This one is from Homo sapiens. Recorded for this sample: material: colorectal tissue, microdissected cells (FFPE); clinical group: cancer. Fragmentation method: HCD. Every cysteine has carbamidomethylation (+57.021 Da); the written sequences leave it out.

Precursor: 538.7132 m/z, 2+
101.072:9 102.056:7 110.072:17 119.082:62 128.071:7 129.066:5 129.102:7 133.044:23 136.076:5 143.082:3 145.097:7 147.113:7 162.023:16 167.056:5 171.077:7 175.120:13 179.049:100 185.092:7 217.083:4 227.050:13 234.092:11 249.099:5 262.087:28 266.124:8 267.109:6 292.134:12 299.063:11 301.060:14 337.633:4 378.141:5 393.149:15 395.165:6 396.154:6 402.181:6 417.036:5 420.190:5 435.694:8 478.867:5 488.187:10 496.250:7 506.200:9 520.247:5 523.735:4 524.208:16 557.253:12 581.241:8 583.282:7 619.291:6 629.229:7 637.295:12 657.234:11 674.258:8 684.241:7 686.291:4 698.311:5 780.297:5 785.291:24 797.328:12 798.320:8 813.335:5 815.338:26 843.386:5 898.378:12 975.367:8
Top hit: TCEEHQLC
How sure: 99%
Modifications: only the fixed ones
Chemical formula: C41H65N13O17S2
Monoisotopic mass: 1075.4063 Da
Mass error: +5.2 ppm
Matched intensity: 56%
Cleavages seen: 7 of 7
From protein: Protein disulfide-isomerase A6 (PDIA6, Q15084)
Protein's organism: Homo sapiens
Order not fixed by the main ion series: none
Annotated peaks:
m/z 101.07: Imm-Q
m/z 102.06: Imm-E
m/z 110.07: Imm-H
m/z 133.04: Imm-C(cam)
m/z 179.05: y1
m/z 234.09: a2
m/z 249.10: int(EH-H2O)
m/z 262.09: b2
m/z 266.12: int(HQ)
m/z 267.11: int(EH)
m/z 292.13: y2
m/z 378.14: int(EEH-H2O)
m/z 393.15: b6(2+)
m/z 395.17: int(EHQ)
m/z 396.15: int(EEH)
m/z 402.18: y3-H2O
m/z 420.19: y3
m/z 488.19: y7(2+)
m/z 524.21: int(EEHQ)
m/z 557.25: y4
m/z 657.23: b5
m/z 686.29: y5
m/z 785.29: b6
m/z 797.33: y6-H2O
m/z 815.34: y6
m/z 898.38: b7
m/z 975.37: y7